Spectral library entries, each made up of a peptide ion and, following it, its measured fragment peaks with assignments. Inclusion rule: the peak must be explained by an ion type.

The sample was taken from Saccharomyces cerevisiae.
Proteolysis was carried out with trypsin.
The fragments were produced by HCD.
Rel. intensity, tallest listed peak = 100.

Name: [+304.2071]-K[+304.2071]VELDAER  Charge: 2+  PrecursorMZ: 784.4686
m=175.1186 i=46 <y1>
m=375.1981 i=100 <y3>
m=597.3729 i=15 <b5 2+>
m=603.3096 i=17 <y5>
m=697.4123 i=12 <b7 2+>
m=737.5164 i=14 <b1>
m=775.4620 i=8 <prec-H2O 2+>
m=775.9537 i=22 <prec-NH3 2+>
m=831.4180 i=15 <y7>
m=836.5840 i=10 <b2>
m=965.6258 i=13 <b3>
m=1193.7363 i=43 <b5>
Match confidence: high, 95%

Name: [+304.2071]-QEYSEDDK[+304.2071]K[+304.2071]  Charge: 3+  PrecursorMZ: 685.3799
m=305.2143 i=65 <intact tag>
m=433.2734 i=74 <b1>
m=442.3152 i=56 <y2 2+>
m=451.3206 i=76 <y1>
m=499.8289 i=36 <y3 2+>
m=562.3162 i=43 <b2>
m=725.3800 i=32 <b3>
m=811.4258 i=33 <y8 2+>
m=883.6230 i=27 <y2>
m=1056.4814 i=65 <b6>
m=1171.5087 i=100 <b7>
Match confidence: very high, 99%

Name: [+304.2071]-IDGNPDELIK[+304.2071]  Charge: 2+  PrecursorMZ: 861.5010
m=305.2137 i=33 <intact tag>
m=342.1293 i=16 <internal PDE>
m=390.3032 i=27 <a1>
m=418.2981 i=52 <b1>
m=451.3198 i=100 <y1>
m=455.2125 i=12 <internal PDEL>
m=533.3251 i=64 <b2>
m=564.4039 i=38 <y2>
m=676.3947 i=25 <a4>
m=677.4874 i=23 <y3>
m=704.3893 i=93 <b4>
m=788.5223 i=10 <y4-H2O>
m=806.5297 i=34 <y4>
m=852.4960 i=7 <prec-H2O 2+>
m=916.4684 i=48 <b6>
m=921.5559 i=7 <y5>
m=1000.6011 i=7 <y6-H2O>
m=1017.5175 i=7 <a7>
m=1018.6094 i=78 <y6>
m=1045.5107 i=55 <b7>
m=1130.5980 i=8 <a8>
m=1158.5941 i=66 <b8>
m=1189.6730 i=42 <y8>
m=1271.6791 i=42 <b9>
m=1304.7015 i=22 <y9>
Match confidence: very high, 99%

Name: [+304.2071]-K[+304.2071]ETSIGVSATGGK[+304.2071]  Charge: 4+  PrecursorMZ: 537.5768
m=159.0762 i=8 <internal SA>
m=305.2141 i=8 <intact tag>
m=360.2219 i=9 <y5-H2O 2+>
m=403.7377 i=6 <y6-H2O 2+>
m=451.3198 i=30 <y1>
m=484.3073 i=7 <b3 2+>
m=508.3416 i=34 <y2>
m=518.8181 i=10 <b4-H2O 2+>
m=527.8232 i=44 <b4 2+>
m=565.3629 i=58 <y3>
m=584.3656 i=28 <b5 2+>
m=612.8760 i=100 <b6 2+>
m=662.4105 i=35 <b7 2+>
m=666.4102 i=17 <y4>
m=696.9207 i=28 <b8-H2O 2+>
m=705.9265 i=22 <b8 2+>
m=732.4398 i=5 <b9-H2O 2+>
m=737.4476 i=6 <y5>
m=741.4451 i=5 <b9 2+>
m=806.4709 i=5 <y6-H2O>
Match confidence: very high, 99%